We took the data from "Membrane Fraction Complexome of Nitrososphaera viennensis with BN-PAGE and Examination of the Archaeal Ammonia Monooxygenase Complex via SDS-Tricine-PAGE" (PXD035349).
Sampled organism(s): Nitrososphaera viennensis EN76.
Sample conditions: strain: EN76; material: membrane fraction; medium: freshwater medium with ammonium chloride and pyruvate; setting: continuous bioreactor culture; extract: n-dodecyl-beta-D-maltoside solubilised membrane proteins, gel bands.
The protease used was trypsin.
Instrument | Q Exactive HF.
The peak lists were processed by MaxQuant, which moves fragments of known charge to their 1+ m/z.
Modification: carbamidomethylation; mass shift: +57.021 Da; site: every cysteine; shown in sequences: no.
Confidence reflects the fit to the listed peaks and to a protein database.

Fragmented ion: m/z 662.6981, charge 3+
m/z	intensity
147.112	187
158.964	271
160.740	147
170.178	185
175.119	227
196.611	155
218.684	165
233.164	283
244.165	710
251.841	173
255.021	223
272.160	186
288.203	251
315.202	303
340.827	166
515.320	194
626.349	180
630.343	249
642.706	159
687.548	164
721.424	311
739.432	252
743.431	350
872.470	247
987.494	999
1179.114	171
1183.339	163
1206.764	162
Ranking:
- EKAPSIIFIDEIDSIAPK (confidence 99%)
Calculated mass: 1985.0721 Da
Error: +0.2 ppm
Matched intensity: 58%
Neutral mass: 1985.072 Da
Peak annotations: 147.112: y1, 244.165: y2, 315.202: y3, 515.320: y5, 630.343: y6, 743.431: y7, 872.470: y8, 987.494: y9, 626.349: b6, 739.432: b7, 721.424: b7-H2O, 272.160: internal SIA